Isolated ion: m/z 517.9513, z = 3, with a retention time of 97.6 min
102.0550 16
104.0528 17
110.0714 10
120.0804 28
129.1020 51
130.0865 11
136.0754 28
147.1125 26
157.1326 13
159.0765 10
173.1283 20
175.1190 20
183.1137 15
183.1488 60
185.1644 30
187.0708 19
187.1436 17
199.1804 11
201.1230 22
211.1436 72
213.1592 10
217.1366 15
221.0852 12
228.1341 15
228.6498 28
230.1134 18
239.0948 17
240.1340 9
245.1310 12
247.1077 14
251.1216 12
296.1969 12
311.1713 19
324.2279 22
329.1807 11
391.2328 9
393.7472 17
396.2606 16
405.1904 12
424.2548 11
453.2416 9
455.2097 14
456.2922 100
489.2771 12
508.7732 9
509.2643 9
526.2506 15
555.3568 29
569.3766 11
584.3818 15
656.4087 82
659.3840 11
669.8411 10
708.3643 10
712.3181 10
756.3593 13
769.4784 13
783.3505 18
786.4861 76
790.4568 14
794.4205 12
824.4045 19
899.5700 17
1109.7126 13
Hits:
1) ADAPLEDAISLPALR, probability 0.99
PTMs: none | Theoretical neutral mass: 1550.8304 Da | Matched intensity: 27% | Backbone bonds with an ion: 7 of 14 | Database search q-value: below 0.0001 | Measured neutral mass: 1550.832 Da
Peak annotations:
102.0550 imm(E)
159.0765 a2+
175.1190 y1+
187.0708 b2+
228.6498 y4++
230.1134 a3+
455.2097 int PLED
456.2922 y4+
526.2506 int PLEDA
569.3766 y5+
656.4087 y6+
712.3181 b7+
783.3505 b8+
Likely co-fragmented peptide: AGVTIPIIPGIKPFK, 3+, precursor 517.66. Ions: y1+ 147.1125, b3+ 228.1341, b4+ 329.1807, y3+ 391.2328, y7+ 786.4861, y8+ 899.5700, y10+ 1109.7126

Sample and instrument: Digested with trypsin. Acquisition details: instrument Orbitrap Exploris 480, fragmentation HCD.